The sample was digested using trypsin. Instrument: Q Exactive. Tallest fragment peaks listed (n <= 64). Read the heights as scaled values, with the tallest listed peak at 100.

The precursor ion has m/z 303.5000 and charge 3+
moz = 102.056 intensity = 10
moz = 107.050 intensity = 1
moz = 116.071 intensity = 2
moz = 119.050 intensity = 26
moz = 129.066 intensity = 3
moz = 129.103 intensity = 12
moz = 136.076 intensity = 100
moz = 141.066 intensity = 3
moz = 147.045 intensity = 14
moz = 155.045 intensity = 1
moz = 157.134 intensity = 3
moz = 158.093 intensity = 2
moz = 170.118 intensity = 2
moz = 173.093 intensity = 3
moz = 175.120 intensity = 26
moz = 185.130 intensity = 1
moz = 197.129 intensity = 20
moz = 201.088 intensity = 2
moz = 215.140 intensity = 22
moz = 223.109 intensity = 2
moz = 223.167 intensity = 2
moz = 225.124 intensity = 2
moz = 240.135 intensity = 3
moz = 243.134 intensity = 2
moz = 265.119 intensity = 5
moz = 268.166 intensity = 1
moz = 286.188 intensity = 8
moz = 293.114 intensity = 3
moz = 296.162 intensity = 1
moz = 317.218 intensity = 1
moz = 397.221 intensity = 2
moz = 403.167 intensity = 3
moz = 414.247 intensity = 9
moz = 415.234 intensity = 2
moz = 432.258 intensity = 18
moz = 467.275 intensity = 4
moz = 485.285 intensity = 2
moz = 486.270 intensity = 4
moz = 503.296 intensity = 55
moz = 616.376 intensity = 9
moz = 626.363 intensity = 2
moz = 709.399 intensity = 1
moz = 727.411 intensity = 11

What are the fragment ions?
175.120 y1 | 432.258 y3 | 503.296 y4 | 616.376 y5 | 293.114 b2 | 158.093 y1-NH3 | 286.188 y2-NH3 | 414.247 y3-H2O | 415.234 y3-NH3 | 485.285 y4-H2O | 486.270 y4-NH3 | 727.411 y6-H2O | 265.119 a2 | 157.134 LA-CO internal | 173.093 AE-CO internal | 185.130 LA internal | 201.088 AE internal | 215.140 EL-CO internal | 225.124 EL-H2O internal | 243.134 EL internal | 102.056 imm E | 136.076 imm Y

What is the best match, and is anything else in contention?
YELAEKR
ID confidence: almost certain